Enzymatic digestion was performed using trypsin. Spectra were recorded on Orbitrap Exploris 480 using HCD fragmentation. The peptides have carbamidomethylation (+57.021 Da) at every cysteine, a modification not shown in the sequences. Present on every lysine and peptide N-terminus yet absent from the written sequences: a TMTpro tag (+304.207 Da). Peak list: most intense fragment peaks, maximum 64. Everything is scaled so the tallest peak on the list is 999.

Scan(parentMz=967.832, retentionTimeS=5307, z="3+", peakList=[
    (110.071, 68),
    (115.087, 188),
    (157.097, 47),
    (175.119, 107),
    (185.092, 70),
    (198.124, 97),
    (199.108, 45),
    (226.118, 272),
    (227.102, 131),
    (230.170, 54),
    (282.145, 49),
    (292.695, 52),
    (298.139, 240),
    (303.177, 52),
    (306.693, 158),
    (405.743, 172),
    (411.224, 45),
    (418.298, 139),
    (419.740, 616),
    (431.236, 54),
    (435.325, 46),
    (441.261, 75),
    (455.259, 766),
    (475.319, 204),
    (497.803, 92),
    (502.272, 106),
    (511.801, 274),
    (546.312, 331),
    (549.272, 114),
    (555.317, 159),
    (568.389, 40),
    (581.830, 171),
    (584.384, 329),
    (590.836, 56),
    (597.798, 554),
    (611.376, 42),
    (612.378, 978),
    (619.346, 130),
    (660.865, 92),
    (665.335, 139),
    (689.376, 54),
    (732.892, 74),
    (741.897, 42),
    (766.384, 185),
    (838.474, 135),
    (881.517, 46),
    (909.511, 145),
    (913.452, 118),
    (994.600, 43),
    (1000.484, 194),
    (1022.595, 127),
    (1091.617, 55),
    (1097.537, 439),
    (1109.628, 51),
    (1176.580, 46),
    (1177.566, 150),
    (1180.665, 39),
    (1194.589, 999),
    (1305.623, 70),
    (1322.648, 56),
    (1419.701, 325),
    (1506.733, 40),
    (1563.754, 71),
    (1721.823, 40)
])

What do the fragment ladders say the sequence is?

For the precursor at m/z 967.832 in charge state 3+, the neutral mass is 2900.474 Da.

The y series is read from the C-terminus and starts from water plus a proton (19.018):
y1 175.119: +156.101 = R
y2 303.177: +128.058 = Q
y3 431.236: +128.059 = Q
y4 502.272: +71.036 = A
y5 665.335: +163.063 = Y
y6 766.384: +101.049 = T
y7 913.452: +147.068 = F
y8 1000.484: +87.032 = S
y9 1097.537: +97.053 = P
y10 1194.589: +97.052 = P
y11 1322.648: +128.059 = Q
y12 1419.701: +97.053 = P
y13 1506.733: +87.032 = S
y14 1563.754: +57.021 = G
y16 1721.823: +158.069 = a gap consistent with A + S, or G + T
Remaining mass between the last y ion and MH+: 1179.66 = a stretch of undetermined residues

b fragments, read from the N-terminus, starting with one proton (1.007):
b1 418.298: +417.291 = L/I with the terminal +304.21
b2 475.319: +57.021 = G
b3 612.378: +137.059 = H
b5 838.474: +226.096 = a gap consistent with E + P
b6 909.511: +71.037 = A
b7 1022.595: +113.084 = L/I
b8 1109.628: +87.033 = S
b9 1180.665: +71.037 = A

Combined: LGH[gap 226.096]ALSA[gap 158.069]GSPQPPSFTYAQQR. These steps give only the mass of each gap. Each L may be isoleucine.

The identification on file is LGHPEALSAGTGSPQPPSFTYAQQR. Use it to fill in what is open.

226.096: PE, 226.095 by calculation
158.069: GT, 158.069 by calculation
The peptide's calculated mass is 2900.474 Da.

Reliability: almost certain, 99%
Explained peaks:
y10: 1194.589
b3: 612.378
b6 2+: 455.259
b5 2+: 419.740
y10 2+: 597.798
y9: 1097.537
b8-H2O 2+: 546.312
a3: 584.384
y12: 1419.701
b7 2+: 511.801
int PQ: 226.118
int PEA: 298.139
b2: 475.319
y8: 1000.484
y6: 766.384
b9-H2O 2+: 581.830
b8 2+: 555.317
b3 2+: 306.693
y10-NH3: 1177.566
b6: 909.511
y5: 665.335
b1: 418.298
b5: 838.474
int PE: 227.102
b10 2+: 619.346
b7: 1022.595
y7: 913.452
y9 2+: 549.272
y1: 175.119
y4: 502.272
int PQ-CO: 198.124
b11-H2O 2+: 660.865
b13-H2O 2+: 732.892
y14: 1563.754
int SP: 185.092
y11-NH3: 1305.623
imm(H): 110.071
b9 2+: 590.836
y11: 1322.648
b8-H2O: 1091.617
b12-H2O 2+: 689.376
y3: 431.236
y2: 303.177
b8: 1109.628
int PPS: 282.145
int SP-CO: 157.097
y10-H2O: 1176.580
a6: 881.517
int PEAL: 411.224
int PE-CO: 199.108
a7: 994.600
b13 2+: 741.897
y16: 1721.823
y13: 1506.733
b9: 1180.665